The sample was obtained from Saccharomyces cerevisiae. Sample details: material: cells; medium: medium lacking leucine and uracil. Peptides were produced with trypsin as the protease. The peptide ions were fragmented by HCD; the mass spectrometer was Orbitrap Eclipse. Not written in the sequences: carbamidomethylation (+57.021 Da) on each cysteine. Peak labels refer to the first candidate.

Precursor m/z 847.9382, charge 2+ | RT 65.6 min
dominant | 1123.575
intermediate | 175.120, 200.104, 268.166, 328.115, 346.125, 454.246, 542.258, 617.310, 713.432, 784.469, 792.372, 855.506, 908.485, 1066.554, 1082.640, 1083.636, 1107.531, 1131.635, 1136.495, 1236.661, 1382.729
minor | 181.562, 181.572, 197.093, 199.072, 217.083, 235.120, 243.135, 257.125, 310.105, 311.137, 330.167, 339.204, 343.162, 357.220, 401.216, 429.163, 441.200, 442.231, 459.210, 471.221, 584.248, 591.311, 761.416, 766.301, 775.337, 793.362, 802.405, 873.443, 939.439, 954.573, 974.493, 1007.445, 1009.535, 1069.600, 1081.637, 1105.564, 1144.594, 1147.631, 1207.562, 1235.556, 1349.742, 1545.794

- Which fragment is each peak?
  175.120 y1, 591.311 y5, 761.416 y6, 908.485 y7, 1009.535 y8, 1066.554 y9, 1123.575 y10, 1236.661 y11, 1349.742 y12, 217.083 b2, 346.125 b3, 459.210 b4, 1105.564 y10-H2O, 199.072 b2-H2O, 328.115 b3-H2O, 441.200 b4-H2O, 330.167 internal-SEL

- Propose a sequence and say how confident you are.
  1) ESELLGGTFK(+42.01)STLDR | 0.99

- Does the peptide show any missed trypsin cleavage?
  The peptide contains none.

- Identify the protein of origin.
  Cytochrome b-c1 complex subunit 2, mitochondrial (QCR2, P07257), residues 70 to 84.

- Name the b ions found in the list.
  b2, b3 and b4.